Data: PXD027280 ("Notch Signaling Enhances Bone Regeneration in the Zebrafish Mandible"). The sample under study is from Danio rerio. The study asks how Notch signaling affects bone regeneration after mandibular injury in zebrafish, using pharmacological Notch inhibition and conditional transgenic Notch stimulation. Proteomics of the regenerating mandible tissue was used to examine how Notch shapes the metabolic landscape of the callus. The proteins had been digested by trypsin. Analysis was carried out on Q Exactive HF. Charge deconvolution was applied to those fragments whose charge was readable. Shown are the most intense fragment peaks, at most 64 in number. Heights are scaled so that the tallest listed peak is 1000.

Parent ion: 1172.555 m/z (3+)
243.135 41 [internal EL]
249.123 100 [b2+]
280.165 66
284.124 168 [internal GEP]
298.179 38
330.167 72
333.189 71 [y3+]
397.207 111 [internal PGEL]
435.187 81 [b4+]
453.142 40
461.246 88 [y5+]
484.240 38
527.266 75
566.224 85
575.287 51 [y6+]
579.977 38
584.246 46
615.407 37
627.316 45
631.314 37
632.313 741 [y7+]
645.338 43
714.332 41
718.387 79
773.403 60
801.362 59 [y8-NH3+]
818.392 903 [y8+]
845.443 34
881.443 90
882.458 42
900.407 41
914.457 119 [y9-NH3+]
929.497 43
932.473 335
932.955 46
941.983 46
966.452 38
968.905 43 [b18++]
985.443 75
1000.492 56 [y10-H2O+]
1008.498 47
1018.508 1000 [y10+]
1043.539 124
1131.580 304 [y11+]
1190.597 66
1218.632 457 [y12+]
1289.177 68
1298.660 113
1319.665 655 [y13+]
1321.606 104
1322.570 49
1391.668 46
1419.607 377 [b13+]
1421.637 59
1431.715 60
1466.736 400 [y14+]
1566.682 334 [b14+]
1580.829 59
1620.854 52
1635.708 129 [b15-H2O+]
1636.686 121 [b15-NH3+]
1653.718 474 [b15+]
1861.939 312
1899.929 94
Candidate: TFGEPSGSHQEYVFSPGELFTSLSLWGNGAGTR
Confidence: 0.99
Mods: none
Formula: C158H227N41O51
Monoisotopic mass: 3514.6430 Da
Bonds covered: 16 of 32
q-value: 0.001
Taxon: Danio rerio